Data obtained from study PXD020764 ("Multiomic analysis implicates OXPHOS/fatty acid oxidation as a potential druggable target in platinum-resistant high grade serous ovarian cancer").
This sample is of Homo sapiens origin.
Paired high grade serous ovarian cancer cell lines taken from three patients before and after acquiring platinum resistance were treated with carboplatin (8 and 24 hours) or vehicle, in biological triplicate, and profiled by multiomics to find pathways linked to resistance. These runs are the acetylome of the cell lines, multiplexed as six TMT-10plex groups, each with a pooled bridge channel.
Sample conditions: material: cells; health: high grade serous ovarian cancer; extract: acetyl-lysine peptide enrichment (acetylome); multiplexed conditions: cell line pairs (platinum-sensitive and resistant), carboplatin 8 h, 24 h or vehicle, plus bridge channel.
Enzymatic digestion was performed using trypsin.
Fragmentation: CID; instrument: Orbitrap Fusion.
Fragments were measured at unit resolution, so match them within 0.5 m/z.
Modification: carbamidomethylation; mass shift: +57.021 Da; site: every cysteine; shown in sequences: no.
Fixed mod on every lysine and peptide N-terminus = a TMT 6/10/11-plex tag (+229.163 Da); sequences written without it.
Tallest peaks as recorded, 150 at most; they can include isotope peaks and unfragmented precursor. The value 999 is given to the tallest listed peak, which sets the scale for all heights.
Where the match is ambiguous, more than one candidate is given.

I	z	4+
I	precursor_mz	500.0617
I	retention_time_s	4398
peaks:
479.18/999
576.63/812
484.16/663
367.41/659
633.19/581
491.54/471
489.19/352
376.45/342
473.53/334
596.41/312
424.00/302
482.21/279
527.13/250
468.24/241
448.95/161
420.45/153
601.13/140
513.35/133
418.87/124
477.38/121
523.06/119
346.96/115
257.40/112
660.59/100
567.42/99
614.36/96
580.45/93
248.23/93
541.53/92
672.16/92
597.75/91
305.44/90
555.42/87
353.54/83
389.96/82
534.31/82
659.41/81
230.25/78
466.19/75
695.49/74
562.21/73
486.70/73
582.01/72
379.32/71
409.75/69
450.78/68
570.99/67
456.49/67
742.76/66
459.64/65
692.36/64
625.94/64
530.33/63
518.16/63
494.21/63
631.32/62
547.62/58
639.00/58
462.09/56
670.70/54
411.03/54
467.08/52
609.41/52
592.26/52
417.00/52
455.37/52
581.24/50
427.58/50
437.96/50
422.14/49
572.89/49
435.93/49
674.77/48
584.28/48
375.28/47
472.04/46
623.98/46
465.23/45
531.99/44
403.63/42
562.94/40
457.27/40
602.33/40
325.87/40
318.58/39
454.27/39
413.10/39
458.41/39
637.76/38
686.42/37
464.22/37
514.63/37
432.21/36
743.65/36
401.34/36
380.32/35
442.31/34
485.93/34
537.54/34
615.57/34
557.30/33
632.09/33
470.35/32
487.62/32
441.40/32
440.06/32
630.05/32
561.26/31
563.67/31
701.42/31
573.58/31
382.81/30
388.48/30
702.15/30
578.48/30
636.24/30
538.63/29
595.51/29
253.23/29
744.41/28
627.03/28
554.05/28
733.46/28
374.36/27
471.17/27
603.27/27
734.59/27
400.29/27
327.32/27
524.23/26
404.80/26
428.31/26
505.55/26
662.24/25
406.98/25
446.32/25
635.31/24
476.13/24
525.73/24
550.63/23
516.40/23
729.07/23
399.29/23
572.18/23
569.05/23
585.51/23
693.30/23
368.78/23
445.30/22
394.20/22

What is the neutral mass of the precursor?
1996.218 Da, calculated as (m/z − 1.00728) × 4.

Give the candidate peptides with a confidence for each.
GPVLHIVVVGFHHK (prob. 99%)

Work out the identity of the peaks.
257.40	y(2)++
367.41	b(5)++
376.45	y(1)+
424.00	b(6)++
473.53	b(7)++
477.38	y(6)++
513.35	y(2)+
523.06	b(8)++
527.13	y(7)++
541.53	b(13)+++
576.63	y(8)++
596.41	b(4)+
601.13	b(10)++
633.19	y(9)++